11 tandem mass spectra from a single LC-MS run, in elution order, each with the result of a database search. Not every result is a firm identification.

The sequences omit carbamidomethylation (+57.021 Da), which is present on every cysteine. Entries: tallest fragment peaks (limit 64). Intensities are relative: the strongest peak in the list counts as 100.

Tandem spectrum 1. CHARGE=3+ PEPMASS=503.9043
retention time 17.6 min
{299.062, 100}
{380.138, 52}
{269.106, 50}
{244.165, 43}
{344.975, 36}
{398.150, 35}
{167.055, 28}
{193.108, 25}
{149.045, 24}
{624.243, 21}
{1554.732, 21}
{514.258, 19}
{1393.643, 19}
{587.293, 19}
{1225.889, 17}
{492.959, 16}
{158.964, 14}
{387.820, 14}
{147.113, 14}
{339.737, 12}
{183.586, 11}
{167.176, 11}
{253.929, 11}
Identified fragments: 147.11 is y1, 244.17 is y2, 269.11 is b2, 398.15 is b3, 624.24 is b5, 380.14 is b3-H2O
Peptide call: HMEPEEGQEKAPK (highly likely, 90%)
Molecular formula: C63H100N18O23S
Taxon: Madurella mycetomatis

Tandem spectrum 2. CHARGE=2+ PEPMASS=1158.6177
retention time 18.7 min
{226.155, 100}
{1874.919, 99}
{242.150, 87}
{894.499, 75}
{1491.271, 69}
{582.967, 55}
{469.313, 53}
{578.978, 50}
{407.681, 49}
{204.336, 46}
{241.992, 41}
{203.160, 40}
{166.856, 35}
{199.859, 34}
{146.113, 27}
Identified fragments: 469.31 is y4, 894.50 is y8, 1874.92 is y17, 242.15 is b3, 226.16 is y2-H2O
Peptide call: AAVAKPKPAEEEEAPAEQPKPK via the M+1 peak (about even, 60%); something unlisted (about even, 40%)

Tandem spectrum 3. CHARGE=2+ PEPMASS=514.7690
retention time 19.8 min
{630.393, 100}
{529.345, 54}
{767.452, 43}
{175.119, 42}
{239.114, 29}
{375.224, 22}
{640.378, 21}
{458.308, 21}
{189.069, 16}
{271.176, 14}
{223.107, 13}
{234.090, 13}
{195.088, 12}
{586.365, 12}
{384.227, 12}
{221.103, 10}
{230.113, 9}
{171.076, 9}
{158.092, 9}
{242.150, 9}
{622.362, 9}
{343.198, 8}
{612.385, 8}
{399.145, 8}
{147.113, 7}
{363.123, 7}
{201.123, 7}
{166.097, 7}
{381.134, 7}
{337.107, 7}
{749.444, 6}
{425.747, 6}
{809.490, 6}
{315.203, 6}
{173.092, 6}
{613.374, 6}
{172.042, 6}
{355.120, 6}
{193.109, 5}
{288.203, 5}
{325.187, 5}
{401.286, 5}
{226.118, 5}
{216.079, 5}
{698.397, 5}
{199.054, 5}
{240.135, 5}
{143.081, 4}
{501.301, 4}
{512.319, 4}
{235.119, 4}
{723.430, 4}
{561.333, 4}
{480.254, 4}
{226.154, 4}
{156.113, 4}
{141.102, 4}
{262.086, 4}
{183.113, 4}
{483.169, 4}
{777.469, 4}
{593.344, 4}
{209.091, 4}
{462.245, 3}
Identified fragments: 175.12 is y1, 288.20 is y2, 401.29 is y3, 458.31 is y4, 529.35 is y5, 630.39 is y6, 767.45 is y7, 384.23 is y7++, 262.09 is b2, 399.15 is b3, 158.09 is y1-NH3, 271.18 is y2-NH3, 512.32 is y5-NH3, 612.39 is y6-H2O, 749.44 is y7-H2O, 375.22 is y7-H2O++, 425.75 is y8-H2O++, 381.13 is b3-H2O, 234.09 is a2, 173.09 is internal TA, 221.10 is internal TH-H2O, 230.11 is internal TAG, 239.11 is internal TH, 242.15 is internal AGL, 343.20 is internal TAGL
Peptide call: CTHTAGLIR (almost certain, 99%)
Molecular formula: C42H73N15O13S
Taxon: Madurella mycetomatis

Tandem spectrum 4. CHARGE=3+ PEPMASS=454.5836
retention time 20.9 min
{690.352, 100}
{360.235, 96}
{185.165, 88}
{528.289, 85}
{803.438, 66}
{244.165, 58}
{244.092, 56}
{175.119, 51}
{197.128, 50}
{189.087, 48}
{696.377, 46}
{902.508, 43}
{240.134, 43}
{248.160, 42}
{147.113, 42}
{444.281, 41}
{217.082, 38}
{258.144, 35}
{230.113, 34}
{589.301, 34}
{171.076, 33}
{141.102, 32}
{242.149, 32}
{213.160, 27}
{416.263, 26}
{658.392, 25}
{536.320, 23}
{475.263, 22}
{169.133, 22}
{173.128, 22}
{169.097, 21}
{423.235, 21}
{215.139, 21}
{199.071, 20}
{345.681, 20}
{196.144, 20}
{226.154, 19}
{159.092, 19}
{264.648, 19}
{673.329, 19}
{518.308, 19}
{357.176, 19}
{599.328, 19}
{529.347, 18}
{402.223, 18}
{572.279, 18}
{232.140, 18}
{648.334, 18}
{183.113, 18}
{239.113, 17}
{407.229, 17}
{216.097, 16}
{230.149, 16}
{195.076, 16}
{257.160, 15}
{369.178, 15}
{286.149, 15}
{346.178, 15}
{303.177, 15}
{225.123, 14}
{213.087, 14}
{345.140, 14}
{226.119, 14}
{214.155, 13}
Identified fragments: 175.12 is y1, 232.14 is y2, 360.24 is y3, 475.26 is y4, 589.30 is y5, 690.35 is y6, 345.68 is y6++, 803.44 is y7, 402.22 is y7++, 902.51 is y8, 217.08 is b2, 345.14 is b3, 572.28 is y5-NH3, 286.15 is y5-H2O++, 673.33 is y6-NH3, 199.07 is b2-H2O, 189.09 is a2, 357.18 is internal N(deam)QI
Peptide call: TN(deam)QIVITNDKGR via the M+2 peak (more likely than not, 80%); TNQ(deam)IVITNDKGR via the M+2 peak (less likely, 10%)
Taxon: Madurella mycetomatis

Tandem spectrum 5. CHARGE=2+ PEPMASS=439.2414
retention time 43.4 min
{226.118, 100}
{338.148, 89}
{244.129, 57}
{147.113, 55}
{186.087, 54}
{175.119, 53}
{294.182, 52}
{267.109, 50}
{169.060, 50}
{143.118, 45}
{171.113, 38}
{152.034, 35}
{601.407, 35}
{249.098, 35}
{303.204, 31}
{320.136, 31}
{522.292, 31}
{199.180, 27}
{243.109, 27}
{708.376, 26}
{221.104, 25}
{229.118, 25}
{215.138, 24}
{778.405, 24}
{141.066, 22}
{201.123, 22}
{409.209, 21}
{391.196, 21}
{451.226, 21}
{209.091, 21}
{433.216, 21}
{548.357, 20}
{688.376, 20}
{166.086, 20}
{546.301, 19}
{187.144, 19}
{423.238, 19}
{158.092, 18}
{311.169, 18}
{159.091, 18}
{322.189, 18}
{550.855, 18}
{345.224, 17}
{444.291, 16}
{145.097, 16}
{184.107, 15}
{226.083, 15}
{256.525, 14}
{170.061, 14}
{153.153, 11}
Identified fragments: 166.09 is y1, 294.18 is y2, 409.21 is y3, 522.29 is y4, 186.09 is b2, 243.11 is b3, 391.20 is y3-H2O, 169.06 is b2-NH3, 226.08 is b3-NH3, 158.09 is a2
Peptide call: GQGLLDKF (almost certain, 99%)
Molecular formula: C40H64N10O12
Taxon: Madurella mycetomatis

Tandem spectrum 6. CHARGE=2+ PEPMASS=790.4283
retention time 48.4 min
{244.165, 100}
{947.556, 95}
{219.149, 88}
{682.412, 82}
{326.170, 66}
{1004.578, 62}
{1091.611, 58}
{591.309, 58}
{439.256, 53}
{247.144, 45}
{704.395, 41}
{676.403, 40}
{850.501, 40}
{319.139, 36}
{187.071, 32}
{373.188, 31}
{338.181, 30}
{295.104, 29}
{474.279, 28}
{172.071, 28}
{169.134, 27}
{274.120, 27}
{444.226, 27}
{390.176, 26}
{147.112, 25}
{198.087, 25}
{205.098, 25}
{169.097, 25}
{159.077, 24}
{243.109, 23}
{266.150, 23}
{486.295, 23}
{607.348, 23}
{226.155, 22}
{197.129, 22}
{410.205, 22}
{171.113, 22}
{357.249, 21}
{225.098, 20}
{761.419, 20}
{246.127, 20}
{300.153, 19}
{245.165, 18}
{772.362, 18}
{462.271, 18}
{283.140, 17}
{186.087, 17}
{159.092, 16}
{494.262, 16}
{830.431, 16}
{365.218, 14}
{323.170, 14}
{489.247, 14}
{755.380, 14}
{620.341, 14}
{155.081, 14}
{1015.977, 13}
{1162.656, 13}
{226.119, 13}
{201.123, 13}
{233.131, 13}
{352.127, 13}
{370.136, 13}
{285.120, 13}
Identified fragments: 147.11 is y1, 244.17 is y2, 357.25 is y3, 486.30 is y4, 682.41 is y6, 850.50 is y8, 947.56 is y9, 474.28 is y9++, 1004.58 is y10, 1091.61 is y11, 1162.66 is y12, 247.14 is b2, 489.25 is b5, 226.16 is y2-H2O, 219.15 is a2, 243.11 is internal GNA, 266.15 is internal PPA, 319.14 is internal FGN, 323.17 is internal GPPA, 326.17 is internal PVE, 365.22 is internal PAPV, 390.18 is internal FGNA, 439.26 is internal PVEL, 462.27 is internal PPAPV, 494.26 is internal PAPVE, 591.31 is internal PPAPVE, 607.35 is internal PAPVEL
Peptide call: VFGNASGPPAPVELPK (almost certain, 99%)
Molecular formula: C73H114N18O21
Taxon: Madurella mycetomatis

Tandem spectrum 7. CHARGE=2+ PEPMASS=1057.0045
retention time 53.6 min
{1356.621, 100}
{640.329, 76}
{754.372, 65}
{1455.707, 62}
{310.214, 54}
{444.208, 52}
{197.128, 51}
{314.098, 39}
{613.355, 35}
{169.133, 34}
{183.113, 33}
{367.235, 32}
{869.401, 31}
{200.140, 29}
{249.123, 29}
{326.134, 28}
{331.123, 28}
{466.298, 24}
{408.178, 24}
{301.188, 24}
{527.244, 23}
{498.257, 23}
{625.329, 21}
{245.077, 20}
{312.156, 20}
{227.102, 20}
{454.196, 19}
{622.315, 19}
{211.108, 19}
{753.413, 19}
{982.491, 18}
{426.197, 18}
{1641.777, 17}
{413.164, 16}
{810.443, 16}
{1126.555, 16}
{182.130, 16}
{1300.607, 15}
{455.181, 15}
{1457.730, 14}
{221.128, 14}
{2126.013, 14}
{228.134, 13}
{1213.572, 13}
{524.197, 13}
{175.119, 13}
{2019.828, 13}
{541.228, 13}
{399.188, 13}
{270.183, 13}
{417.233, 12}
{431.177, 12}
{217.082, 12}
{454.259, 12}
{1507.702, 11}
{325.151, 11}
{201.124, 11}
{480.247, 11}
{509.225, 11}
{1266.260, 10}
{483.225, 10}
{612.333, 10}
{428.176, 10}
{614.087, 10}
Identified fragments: 175.12 is y1, 625.33 is y5, 754.37 is y6, 869.40 is y7, 982.49 is y8, 1356.62 is y12, 1455.71 is y13, 1641.78 is y15, 228.13 is b2, 211.11 is b2-NH3, 325.15 is b3-H2O, 326.13 is b3-NH3, 454.20 is b4-H2O, 455.18 is b4-NH3, 541.23 is b5-H2O, 200.14 is a2, 431.18 is internal VDES
Peptide call: QVDESVVGSTEIDESLYSR (almost certain, 99%)
Molecular formula: C88H141N23O37
Taxon: Madurella mycetomatis

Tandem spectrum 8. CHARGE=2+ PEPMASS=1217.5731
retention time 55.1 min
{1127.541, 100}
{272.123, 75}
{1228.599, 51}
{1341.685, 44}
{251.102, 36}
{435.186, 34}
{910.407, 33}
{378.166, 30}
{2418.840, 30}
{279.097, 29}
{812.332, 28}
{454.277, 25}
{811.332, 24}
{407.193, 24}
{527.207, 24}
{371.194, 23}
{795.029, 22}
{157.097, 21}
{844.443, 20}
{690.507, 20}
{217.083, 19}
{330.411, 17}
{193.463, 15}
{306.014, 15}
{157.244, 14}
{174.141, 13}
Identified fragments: 454.28 is y4, 844.44 is y7, 1127.54 is y10, 1228.60 is y11, 1341.69 is y12, 157.10 is b2, 272.12 is b3, 435.19 is b4, 407.19 is a4, 217.08 is internal ES, 251.10 is internal DY-CO, 279.10 is internal DY, 378.17 is internal VDY, 527.21 is internal PADDQ
Peptide call: GVDYVDESEVLTPADDQFHVAK (highly likely, 90%)
Molecular formula: C107H160N26O39
Taxon: Madurella mycetomatis

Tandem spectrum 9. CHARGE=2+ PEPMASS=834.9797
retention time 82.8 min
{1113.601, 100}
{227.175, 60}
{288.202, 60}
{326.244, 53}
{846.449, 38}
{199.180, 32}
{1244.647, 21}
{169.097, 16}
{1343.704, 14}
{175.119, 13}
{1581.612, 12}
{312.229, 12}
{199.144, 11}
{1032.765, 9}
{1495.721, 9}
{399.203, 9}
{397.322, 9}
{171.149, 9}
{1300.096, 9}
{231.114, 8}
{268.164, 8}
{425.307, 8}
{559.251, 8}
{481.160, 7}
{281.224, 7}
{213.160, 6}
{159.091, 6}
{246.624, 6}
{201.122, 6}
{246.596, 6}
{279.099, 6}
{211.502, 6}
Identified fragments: 175.12 is y1, 288.20 is y2, 846.45 is y8, 1113.60 is y11, 1244.65 is y12, 1343.70 is y13, 227.18 is b2, 326.24 is b3, 425.31 is b4, 199.18 is a2, 169.10 is internal PA, 171.15 is internal VV-CO, 199.14 is internal VV, 213.16 is internal IV, 231.11 is internal VM, 268.16 is internal PAV, 312.23 is internal IVV, 559.25 is internal PAFAGD
Peptide call: IIVVMPAVPAFAGDLR (highly likely, 90%)
Molecular formula: C78H129N19O19S
Taxon: Madurella mycetomatis

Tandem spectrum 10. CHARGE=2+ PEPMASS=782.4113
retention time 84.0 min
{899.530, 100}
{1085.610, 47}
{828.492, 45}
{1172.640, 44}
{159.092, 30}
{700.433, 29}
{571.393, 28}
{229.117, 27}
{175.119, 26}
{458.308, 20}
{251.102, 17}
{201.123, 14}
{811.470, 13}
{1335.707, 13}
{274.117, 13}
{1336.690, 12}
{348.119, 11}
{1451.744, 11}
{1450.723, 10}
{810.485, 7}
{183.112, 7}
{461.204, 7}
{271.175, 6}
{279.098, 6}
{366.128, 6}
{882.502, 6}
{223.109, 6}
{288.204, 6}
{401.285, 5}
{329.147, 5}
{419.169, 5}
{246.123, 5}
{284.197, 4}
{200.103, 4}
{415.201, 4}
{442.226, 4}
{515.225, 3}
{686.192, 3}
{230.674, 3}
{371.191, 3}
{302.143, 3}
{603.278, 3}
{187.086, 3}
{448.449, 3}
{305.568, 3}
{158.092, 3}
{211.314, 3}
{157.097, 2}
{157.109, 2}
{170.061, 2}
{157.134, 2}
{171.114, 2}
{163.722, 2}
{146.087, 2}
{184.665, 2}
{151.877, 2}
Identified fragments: 175.12 is y1, 288.20 is y2, 401.29 is y3, 458.31 is y4, 571.39 is y5, 700.43 is y6, 828.49 is y7, 899.53 is y8, 1085.61 is y9, 1172.64 is y10, 1335.71 is y11, 1450.72 is y12, 229.12 is b2, 157.11 is y1-H2O, 158.09 is y1-NH3, 271.18 is y2-NH3, 810.49 is y7-H2O, 811.47 is y7-NH3, 882.50 is y8-NH3, 461.20 is b4-H2O, 201.12 is a2, 171.11 is internal LG, 200.10 is internal AQ, 223.11 is internal YS-CO, 246.12 is internal SW-CO, 251.10 is internal YS, 274.12 is internal SW, 279.10 is internal DY, 284.20 is internal LGL, 329.15 is internal AQE, 348.12 is internal DYS-H2O, 366.13 is internal DYS, 371.19 is internal QEL, 442.23 is internal AQEL, 515.23 is internal WAQE, 159.09 is imm(W)
Peptide call: IDYSWAQELGLIR (almost certain, 99%)
Molecular formula: C72H110N18O21
Taxon: Madurella mycetomatis

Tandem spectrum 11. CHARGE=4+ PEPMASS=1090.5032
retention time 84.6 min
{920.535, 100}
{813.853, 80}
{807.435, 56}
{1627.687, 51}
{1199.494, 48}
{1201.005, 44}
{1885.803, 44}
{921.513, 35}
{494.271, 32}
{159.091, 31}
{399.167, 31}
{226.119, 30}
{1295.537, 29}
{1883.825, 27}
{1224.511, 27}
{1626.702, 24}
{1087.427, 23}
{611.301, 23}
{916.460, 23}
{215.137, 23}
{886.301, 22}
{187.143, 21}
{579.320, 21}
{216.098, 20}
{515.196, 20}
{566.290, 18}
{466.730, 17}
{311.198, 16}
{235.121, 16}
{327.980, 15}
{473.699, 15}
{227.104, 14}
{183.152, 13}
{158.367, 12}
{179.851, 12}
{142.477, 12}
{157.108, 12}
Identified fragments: 494.27 is y4, 1224.51 is y9, 1295.54 is y10, 1626.70 is y13, 813.85 is y13++, 1199.49 is y19++, 566.29 is b5, 807.44 is b7, 920.54 is b8, 157.11 is y1-H2O, 216.10 is internal NT, 226.12 is internal PQ, 227.10 is internal EP, 235.12 is internal PH, 399.17 is internal PDW, 515.20 is internal EPQC, 159.09 is imm(W)
Peptide call: LDIHSIQIPDWINTALEPQCEPCPPHAYCYEDFTAR via the M+2 peak (about even, 60%); something unlisted (about even, 40%)

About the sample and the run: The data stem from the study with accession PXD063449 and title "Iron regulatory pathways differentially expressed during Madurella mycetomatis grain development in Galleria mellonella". The sample material stems from Madurella mycetomatis. Recorded for this sample: strain: MM55; material: mycelia; treatment: iron limitation; time: 7 days; medium: iron-deplete yeast nitrogen base with glucose and glutamine, pH 6.5; extract: SDS lysate, FASP tryptic digest. Peptides were produced with trypsin as the protease. MS instrument: Q Exactive | fragmentation: HCD.